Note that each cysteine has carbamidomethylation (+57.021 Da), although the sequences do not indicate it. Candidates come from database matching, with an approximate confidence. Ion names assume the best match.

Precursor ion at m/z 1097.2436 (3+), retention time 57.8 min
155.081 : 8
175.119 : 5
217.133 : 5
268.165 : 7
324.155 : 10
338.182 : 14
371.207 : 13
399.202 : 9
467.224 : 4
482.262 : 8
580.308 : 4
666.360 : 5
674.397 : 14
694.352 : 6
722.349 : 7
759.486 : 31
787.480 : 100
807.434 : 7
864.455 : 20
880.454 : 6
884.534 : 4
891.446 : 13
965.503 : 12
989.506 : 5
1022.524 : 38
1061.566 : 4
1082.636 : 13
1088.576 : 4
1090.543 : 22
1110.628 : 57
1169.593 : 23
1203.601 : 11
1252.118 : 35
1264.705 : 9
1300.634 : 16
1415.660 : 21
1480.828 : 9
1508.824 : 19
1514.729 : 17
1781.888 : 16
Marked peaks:
y1 175.12
y2 338.18
y3 467.22
y4 580.31
y7 807.43
y8 864.46
y9 965.50
y10 1022.52
y11 1169.59
y12 1300.63
y13 1415.66
y14 1514.73
y17 1781.89
y17++ 891.45
y21++ 1090.54
y23++ 1203.60
y24++ 1252.12
b6 674.40
b7 787.48
b8 884.53
b10 1110.63
b12 1264.71
b14 1508.82
a7 759.49
a10 1082.64
a14 1480.83
int(PG) 155.08
int(PGI) 268.17
int(PPE) 324.16
int(PGPF) 399.20
int(PGIVD) 482.26
Best candidate: VRGTLFLPPEPGPFPGIVDMFGTGGGLLEYR
Confidence: secure
Close rivals: none close
Cleavages seen: 18 of 30; Observed mass: 3288.709 Da; Stretches of unproven order: V1-F6, P9-E10, P11-G12, P13-F14, P15-I17, G25-L27

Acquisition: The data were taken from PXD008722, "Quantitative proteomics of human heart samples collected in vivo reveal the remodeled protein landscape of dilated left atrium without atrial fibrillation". Material from Homo sapiens was analysed. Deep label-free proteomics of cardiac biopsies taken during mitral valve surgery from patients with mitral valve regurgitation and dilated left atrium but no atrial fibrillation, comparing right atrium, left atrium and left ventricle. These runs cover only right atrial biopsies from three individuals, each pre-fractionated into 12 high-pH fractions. Sample conditions: material: right atrium biopsy; clinical group: mitral valve regurgitation; fraction: 6. Cleaved with trypsin. Instrument = Q Exactive; fragmentation = HCD.